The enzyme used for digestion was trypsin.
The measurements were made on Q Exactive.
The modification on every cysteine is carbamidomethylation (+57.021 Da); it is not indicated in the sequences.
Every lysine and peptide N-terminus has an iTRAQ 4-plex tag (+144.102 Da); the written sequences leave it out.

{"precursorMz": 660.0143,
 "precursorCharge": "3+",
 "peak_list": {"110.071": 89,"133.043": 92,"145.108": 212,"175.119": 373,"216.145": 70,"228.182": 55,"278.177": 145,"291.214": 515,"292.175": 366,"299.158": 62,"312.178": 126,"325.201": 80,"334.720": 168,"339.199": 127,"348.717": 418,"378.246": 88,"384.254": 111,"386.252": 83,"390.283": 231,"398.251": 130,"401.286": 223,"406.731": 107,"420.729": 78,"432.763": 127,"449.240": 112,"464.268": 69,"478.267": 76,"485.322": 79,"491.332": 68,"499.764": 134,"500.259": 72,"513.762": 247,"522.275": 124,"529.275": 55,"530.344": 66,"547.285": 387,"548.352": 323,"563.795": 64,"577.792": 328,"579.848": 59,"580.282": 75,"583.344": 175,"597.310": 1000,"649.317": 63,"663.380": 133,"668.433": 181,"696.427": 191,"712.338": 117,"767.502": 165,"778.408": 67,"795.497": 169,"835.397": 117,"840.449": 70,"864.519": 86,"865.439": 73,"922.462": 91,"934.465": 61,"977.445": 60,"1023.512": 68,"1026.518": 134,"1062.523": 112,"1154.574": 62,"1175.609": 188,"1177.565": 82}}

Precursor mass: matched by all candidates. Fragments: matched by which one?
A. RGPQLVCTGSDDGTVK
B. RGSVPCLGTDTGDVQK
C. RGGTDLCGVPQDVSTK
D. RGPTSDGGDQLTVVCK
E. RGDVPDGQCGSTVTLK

Select A (RGPQLVCTGSDDGTVK). Ion types: b and y; matched: 16 for A, 1 for B, 1 for C, 2 for D and 1 for E.

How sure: very strong
What each peak is:
  291.214 y1
  348.717 b5^2+
  292.175 b4^2+
  548.352 y4
  390.283 y2
  145.108 intact tag
  696.427 b5
  668.433 a5
  583.344 b4
  795.497 b6
  767.502 a6
  663.380 y5
  398.251 b6^2+
  133.043 immonium C(cam)
  922.462 y8
  478.267 b7^2+
  865.439 y7
  491.332 y3
  1023.512 y9
  778.408 y6
  530.344 y4-H2O